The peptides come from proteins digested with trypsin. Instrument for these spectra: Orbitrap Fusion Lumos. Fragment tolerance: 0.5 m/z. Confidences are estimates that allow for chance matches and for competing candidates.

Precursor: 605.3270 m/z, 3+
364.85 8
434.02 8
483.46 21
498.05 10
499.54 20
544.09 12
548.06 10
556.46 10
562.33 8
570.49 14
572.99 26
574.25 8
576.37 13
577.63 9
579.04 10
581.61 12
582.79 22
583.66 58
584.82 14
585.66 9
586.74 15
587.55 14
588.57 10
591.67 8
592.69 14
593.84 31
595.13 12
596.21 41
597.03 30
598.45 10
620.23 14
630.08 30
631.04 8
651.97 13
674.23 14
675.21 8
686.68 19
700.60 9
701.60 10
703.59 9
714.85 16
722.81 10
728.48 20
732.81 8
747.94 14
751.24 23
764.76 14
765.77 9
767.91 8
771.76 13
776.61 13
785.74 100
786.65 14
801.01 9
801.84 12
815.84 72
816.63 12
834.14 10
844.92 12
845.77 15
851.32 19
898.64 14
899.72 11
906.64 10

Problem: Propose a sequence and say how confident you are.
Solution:
* AIEELNFMPVNGKPVR (95%)

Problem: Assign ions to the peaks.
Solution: 434.02 = y8 2+ | 499.54 = y9 2+ or y4 | 556.46 = y5 or b5 | 572.99 = y10 2+ or b10 2+ | 630.08 = y11 2+ or b11 2+ | 686.68 = y12 2+ | 815.84 = y14 2+

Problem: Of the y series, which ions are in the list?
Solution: y8, y12 and y14.

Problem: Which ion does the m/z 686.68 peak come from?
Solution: m/z 686.68 is due to y12 2+, that is, the last 12 residues (LNFMPVNGKPVR), charge 2+.